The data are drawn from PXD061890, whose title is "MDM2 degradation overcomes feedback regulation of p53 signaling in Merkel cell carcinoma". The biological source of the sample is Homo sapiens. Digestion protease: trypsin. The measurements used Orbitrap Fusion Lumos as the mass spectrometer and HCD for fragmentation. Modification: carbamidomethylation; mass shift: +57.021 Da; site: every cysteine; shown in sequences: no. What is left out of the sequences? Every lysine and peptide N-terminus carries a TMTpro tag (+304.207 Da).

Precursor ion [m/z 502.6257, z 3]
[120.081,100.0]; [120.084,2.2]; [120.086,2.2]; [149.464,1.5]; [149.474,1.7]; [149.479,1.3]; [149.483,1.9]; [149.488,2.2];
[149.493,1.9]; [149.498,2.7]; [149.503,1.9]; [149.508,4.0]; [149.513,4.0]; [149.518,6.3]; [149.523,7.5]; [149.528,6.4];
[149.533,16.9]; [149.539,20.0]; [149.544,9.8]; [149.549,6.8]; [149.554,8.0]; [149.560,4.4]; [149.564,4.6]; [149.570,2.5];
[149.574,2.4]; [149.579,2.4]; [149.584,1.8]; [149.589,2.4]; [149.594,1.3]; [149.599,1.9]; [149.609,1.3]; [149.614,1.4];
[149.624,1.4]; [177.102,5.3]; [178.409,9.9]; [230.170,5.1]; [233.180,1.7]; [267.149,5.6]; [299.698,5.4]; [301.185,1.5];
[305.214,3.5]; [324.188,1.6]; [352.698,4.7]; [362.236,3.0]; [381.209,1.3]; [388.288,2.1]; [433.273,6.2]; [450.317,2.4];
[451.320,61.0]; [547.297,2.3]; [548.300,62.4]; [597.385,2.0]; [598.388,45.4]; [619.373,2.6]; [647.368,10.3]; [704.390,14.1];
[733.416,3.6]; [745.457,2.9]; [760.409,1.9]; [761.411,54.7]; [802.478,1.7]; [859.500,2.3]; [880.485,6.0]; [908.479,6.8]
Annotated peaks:
mz,ion
451.320,y(1) +K
598.388,y(2) +F
299.698,y(2) 2+
745.457,y(3) +F
802.478,y(4) +G
859.500,y(5) +G
362.236,b(1) +G
433.273,b(2) +A
548.300,b(3) +D
647.368,b(4) +V
704.390,b(5) +G
761.411,b(6) +G
908.479,b(7) +F
619.373,a(4)
733.416,a(6)
880.485,a(7)
120.081,Imm-F
305.214,cleaved tag
Peptide matches:
#1 GADVGGFFK (confident)
Share of listed intensity explained: 68%
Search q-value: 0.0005
Neutral mass: 1504.855 Da
Specificity: one end was not made by the enzyme
Order not shown by the fragments: none